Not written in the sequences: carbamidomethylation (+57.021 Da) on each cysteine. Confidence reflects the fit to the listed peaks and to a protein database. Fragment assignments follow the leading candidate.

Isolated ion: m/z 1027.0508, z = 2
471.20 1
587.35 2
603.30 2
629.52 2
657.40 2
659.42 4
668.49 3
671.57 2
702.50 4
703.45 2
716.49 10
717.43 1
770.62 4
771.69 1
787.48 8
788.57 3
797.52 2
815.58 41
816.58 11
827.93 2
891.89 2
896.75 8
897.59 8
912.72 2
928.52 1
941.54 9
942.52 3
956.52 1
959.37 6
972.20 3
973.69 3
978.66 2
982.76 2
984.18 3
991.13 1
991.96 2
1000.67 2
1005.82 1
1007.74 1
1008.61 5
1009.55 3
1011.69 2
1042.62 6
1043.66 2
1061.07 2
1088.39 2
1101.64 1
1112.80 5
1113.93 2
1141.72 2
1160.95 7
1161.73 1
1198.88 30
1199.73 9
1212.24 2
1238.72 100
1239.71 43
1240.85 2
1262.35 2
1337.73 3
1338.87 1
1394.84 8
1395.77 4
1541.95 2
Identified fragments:
587.35 y5
659.42 b5
716.49 b6
717.43 b6 M+1
787.48 a7
797.52 b7-H2O
815.58 b7
816.58 b7 M+1
912.72 b8
941.54 y8
942.52 y8 M+1
1011.69 b9
1042.62 y9
1043.66 y9 M+1
1112.80 b10
1113.93 b10 M+1
1238.72 y11
1239.71 y11 M+1
1337.73 y12
1338.87 y12 M+1
1394.84 y13
1395.77 y13 M+1
1541.95 y14
Rank 1: VLWLFGVPVTPAWGEEPR
Match confidence: confident, 99%
Calculated monoisotopic mass: 2052.0833 Da
Share of listed intensity explained: 66%
Observed mass: 2052.087 Da
Residues the ladder does not order: V1-L4, P11-W13, G14-R18

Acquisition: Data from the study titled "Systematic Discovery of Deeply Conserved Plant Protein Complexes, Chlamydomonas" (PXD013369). The sample derives from Chlamydomonas reinhardtii. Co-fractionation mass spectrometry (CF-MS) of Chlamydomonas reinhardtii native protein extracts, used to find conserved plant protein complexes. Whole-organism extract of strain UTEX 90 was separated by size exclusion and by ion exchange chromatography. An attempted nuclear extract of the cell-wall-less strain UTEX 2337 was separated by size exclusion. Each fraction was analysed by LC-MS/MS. Sample details: run type: fraction series; strain: UTEX 2337 (cell wall-less); material: whole cells; extract: nuclear extract (CelLytic PN kit); method: size exclusion fractionation (BioSep-SEC-s4000), Orbitrap Fusion; fraction: 27. Protease used: trypsin. Fragment tolerance: 0.5 m/z.